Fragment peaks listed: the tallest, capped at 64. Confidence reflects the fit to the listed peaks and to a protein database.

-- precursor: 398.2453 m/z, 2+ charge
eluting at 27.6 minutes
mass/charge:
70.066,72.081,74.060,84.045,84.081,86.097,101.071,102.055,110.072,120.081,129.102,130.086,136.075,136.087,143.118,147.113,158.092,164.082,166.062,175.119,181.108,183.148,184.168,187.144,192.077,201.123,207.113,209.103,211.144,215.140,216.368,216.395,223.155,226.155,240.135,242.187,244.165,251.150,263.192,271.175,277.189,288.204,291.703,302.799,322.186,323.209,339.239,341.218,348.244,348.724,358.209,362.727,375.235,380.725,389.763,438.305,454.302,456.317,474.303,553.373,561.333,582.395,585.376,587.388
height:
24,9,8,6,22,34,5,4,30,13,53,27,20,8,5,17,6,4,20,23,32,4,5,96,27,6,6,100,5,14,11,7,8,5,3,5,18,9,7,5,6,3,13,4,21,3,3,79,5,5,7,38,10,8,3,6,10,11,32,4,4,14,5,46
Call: AHLVSLR (almost certain, 99%)
Precursor error: -0.3 ppm
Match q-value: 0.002
Source protein: 2-oxoglutarate dehydrogenase-like, mitochondrial (Ogdhl, E9Q7L0)
Protein's organism: Mus musculus
Peptide ends: one end was not made by the enzyme
Residues the ladder does not order: none
Ion assignments: 72.081 = imm. V | 86.097 = imm. L/I | 110.072 = imm. H | 158.092 = y1-NH3+ | 175.119 = y1+ | 181.108 = a2+ | 209.103 = b2+ | 271.175 = y2-NH3+ | 288.204 = y2+ | 322.186 = b3+ | 358.209 = y3-NH3+ | 362.727 = y6++ | 375.235 = y3+ | 474.303 = y4+ | 587.388 = y5+

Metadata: The origin of the sample is Mus musculus. Sample conditions: strain: NRAS-mutated mouse melanoma cells; material: cultured melanoma cells; medium: HAM F-12 with 10% fetal bovine serum; extract: anti-ARAF immunoprecipitation, on-bead tryptic digest. Proteins were proteolysed with trypsin. MS/MS on Q Exactive HF-X, fragmentation by HCD.